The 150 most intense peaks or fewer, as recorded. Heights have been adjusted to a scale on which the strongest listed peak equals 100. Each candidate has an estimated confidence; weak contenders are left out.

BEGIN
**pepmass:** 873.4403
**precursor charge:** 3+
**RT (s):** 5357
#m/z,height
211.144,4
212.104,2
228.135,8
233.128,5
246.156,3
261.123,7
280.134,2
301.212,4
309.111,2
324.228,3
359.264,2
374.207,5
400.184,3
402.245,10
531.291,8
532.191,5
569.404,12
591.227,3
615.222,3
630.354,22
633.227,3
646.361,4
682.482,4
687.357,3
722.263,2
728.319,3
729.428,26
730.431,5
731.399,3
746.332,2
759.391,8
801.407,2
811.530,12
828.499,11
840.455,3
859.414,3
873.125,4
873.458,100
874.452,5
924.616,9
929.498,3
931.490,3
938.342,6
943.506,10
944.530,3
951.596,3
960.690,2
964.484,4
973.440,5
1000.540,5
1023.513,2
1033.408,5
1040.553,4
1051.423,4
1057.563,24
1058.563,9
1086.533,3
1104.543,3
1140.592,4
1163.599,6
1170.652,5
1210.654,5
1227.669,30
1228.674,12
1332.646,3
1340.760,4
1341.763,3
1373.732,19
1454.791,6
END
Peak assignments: 228.135 -> int LN, 246.156 -> y2+, 400.184 -> int GLND, 402.245 -> y4+, 531.291 -> y5+, 591.227 -> b6+, 630.354 -> y6+, 722.263 -> b7+, 729.428 -> y7+, 730.431 -> y7+ 13C, 828.499 -> y8+, 938.342 -> b9+, 943.506 -> y9+, 1033.408 -> b10-H2O+, 1040.553 -> y10-NH3+, 1051.423 -> b10+, 1057.563 -> y10+, 1058.563 -> y10+ 13C, 1170.652 -> y11+, 1210.654 -> y12-NH3+, 1227.669 -> y12+, 1228.674 -> y12+ 13C, 1340.760 -> y13+, 1341.763 -> y13+ 13C, 1454.791 -> y14+
Likeliest peptide: ASMPGM(ox)MDTILNLGLNDVVVEGVAR
Probability correct: 0.55
Other candidates: ASM(ox)PGMMDTILNLGLNDVVVEGVAR (0.35); ASMPGMM(ox)DTILNLGLNDVVVEGVAR (0.05)
Positional isomers that this scan does not fully resolve.
Protein: Pyruvate, phosphate dikinase (ppdK, D8DWY7) | Observed mass: 2617.299 Da

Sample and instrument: The analysed material came from Segatella baroniae B14. The sample: strain: B14; material: cells; medium: M2-B. The peptides result from digestion with trypsin. Setup: Q Exactive HF, HCD.